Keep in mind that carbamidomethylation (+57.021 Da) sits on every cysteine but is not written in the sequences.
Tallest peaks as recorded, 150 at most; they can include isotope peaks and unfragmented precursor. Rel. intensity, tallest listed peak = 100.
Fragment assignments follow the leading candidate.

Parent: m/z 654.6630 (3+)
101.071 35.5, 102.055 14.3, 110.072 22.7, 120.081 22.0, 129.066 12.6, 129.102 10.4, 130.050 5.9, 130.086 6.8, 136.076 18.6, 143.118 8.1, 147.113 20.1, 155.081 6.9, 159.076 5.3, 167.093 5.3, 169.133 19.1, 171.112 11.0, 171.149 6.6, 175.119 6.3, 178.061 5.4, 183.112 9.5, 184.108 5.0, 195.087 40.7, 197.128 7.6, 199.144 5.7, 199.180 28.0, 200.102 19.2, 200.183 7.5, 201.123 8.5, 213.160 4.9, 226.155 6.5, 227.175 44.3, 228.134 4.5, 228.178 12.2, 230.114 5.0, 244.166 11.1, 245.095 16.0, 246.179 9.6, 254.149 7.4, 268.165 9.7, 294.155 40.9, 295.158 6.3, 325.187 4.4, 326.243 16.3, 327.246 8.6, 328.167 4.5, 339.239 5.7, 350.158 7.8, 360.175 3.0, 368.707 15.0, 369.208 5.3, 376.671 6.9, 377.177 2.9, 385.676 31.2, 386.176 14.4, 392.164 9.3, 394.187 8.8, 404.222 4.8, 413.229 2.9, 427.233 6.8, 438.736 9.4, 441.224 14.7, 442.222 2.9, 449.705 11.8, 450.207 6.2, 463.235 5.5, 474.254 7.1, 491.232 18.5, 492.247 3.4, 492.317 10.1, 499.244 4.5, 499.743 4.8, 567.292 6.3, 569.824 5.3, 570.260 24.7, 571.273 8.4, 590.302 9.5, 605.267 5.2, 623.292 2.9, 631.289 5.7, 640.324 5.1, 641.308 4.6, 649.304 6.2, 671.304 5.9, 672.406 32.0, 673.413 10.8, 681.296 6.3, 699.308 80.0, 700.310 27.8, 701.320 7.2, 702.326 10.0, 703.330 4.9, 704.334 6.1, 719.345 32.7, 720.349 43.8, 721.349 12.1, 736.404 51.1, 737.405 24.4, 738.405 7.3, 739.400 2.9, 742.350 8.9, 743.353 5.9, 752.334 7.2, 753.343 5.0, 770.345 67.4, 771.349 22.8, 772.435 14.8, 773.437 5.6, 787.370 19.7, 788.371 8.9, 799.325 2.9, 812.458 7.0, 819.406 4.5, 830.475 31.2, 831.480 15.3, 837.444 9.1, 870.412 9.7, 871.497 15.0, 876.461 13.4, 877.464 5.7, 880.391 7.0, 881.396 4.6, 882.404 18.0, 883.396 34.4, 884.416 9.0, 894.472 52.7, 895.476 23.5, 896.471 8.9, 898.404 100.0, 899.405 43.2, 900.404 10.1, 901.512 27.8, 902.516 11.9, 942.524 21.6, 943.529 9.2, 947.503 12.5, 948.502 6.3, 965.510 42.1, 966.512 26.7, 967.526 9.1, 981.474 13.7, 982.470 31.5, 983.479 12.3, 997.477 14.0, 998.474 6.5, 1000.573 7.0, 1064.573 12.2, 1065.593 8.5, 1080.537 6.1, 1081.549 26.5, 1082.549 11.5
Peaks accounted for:
m/z 147.113: y(1) +K
m/z 246.179: y(2) +V
m/z 492.317: y(4) +FV
m/z 736.404: y(6) +PM[Oxidation]
m/z 368.707: y(6)^2
m/z 837.444: y(7) +T
m/z 894.472: y(8) +G
m/z 965.510: y(9) +A
m/z 1064.573: y(10) +V
m/z 195.087: b(2) +GH
m/z 294.155: b(3) +V
m/z 441.224: b(4) +F
m/z 570.260: b(5) +E
m/z 699.308: b(6) +E
m/z 350.158: b(6)^2
m/z 770.345: b(7) +A
m/z 385.676: b(7)^2
m/z 898.404: b(8) +Q
m/z 449.705: b(8)^2
m/z 997.477: b(9) +V
m/z 499.244: b(9)^2
m/z 129.102: y(1)-H2O
m/z 130.086: y(1)-NH3
m/z 672.406: y(6)-CH4SO
m/z 830.475: y(8)-CH4SO
m/z 876.461: y(8)-H2O
m/z 438.736: y(8)-H2O^2
m/z 901.512: y(9)-CH4SO
m/z 947.503: y(9)-H2O
m/z 474.254: y(9)-H2O^2
m/z 1000.573: y(10)-CH4SO
m/z 681.296: b(6)-H2O
m/z 752.334: b(7)-H2O
m/z 376.671: b(7)-H2O^2
m/z 880.391: b(8)-H2O
m/z 167.093: a(2)
m/z 413.229: a(4)
m/z 742.350: a(7)
m/z 870.412: a(8)
m/z 129.066: AG internal
m/z 143.118: VA-CO internal
m/z 159.076: GT internal
m/z 171.112: VA internal
m/z 171.149: VV-CO internal
m/z 199.144: VV internal
m/z 200.102: AQ internal
m/z 228.134: QV internal
m/z 230.114: AGT internal
m/z 245.095: PM[Oxidation] internal
m/z 392.164: PM[Oxidation]F internal
m/z 491.232: PM[Oxidation]FV internal
m/z 590.302: PM[Oxidation]FVV internal
m/z 101.071: immonium Q
m/z 102.055: immonium E
m/z 110.072: immonium H
m/z 120.081: immonium F
m/z 295.158: b(3) isotope
m/z 369.208: y(6)^2 isotope
m/z 386.176: b(7)^2 isotope
m/z 450.207: b(8)^2 isotope
m/z 499.743: b(9)^2 isotope
m/z 673.413: y(6)-CH4SO isotope
m/z 700.310: b(6) isotope
m/z 701.320: b(6) 2nd isotope
m/z 737.405: y(6) isotope
m/z 738.405: y(6) 2nd isotope
m/z 743.353: a(7) isotope
m/z 753.343: b(7)-H2O isotope
m/z 771.349: b(7) isotope
m/z 831.480: y(8)-CH4SO isotope
m/z 877.464: y(8)-H2O isotope
m/z 881.396: b(8)-H2O isotope
m/z 895.476: y(8) isotope
m/z 899.405: b(8) isotope
m/z 900.404: b(8) 2nd isotope
m/z 902.516: y(9)-CH4SO isotope
m/z 948.502: y(9)-H2O isotope
m/z 966.512: y(9) isotope
m/z 998.474: b(9) isotope
First choice: GHVFEEAQVAGTPM[Oxidation]FVVK
Reliability: 99%
Alternatives: none close
Elemental formula: C89H136N22O26S
Error: -2.3 ppm
Stretches of unproven order: G1-H2, P13-M14, F15-V16

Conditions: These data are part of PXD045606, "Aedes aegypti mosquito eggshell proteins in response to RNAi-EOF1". The sample was taken from Aedes aegypti aegypti. Aedes aegypti females were injected with dsRNA against eggshell organizing factor 1 (EOF1) or a firefly luciferase control, then blood fed. Eggshells from mature follicles were isolated and their proteins compared by proteomics to find proteins changed by EOF1 knockdown. Eggshells enriched by Dounce homogenization and filtration, extracted in 6 M guanidine HCl, ethanol precipitated, run 1 cm into SDS-PAGE gel, in-gel trypsin/LysC digestion, Q Exactive Plus nanoESI LC-MS/MS. The sample: material: eggshell from mature ovarian follicles; extract: 6 M guanidine hydrochloride extraction, gel band; time: 4 days after blood meal. Enzyme: trypsin. Spectra from Q Exactive Plus.